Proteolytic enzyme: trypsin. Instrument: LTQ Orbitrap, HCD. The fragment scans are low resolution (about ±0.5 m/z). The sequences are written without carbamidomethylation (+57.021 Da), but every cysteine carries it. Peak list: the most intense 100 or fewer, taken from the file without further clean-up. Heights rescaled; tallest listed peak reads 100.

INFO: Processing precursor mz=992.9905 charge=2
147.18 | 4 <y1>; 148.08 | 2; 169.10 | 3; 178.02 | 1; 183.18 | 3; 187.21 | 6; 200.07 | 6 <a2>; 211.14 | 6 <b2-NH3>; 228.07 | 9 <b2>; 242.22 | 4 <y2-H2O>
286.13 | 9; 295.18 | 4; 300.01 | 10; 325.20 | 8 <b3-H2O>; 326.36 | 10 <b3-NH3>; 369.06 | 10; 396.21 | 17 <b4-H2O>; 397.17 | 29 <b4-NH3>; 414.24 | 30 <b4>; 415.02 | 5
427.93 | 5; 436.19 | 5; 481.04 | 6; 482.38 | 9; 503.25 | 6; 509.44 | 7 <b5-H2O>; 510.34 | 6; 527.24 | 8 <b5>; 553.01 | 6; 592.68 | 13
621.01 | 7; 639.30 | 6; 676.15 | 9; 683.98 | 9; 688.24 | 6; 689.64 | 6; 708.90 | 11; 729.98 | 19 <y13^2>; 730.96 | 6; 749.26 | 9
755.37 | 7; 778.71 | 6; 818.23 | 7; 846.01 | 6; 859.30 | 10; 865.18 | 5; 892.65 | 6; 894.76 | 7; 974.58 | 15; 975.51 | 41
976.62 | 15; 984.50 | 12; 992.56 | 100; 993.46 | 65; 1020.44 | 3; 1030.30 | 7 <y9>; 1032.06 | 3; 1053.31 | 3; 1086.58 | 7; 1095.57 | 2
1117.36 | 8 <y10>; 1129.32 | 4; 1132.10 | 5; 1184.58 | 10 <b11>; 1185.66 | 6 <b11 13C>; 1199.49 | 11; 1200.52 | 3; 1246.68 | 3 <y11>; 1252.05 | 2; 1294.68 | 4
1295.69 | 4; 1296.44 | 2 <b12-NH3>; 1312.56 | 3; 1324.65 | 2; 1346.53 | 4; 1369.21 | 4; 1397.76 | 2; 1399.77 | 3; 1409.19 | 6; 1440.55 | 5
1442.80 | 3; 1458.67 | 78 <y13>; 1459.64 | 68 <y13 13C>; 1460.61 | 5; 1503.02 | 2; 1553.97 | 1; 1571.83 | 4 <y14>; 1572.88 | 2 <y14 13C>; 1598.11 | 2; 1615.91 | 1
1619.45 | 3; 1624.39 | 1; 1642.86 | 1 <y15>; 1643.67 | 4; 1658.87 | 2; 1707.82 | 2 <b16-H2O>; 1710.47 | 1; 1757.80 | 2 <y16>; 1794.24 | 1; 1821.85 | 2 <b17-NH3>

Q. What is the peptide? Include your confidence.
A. {"QVDALPDESNDEAEVLLK": 0.99}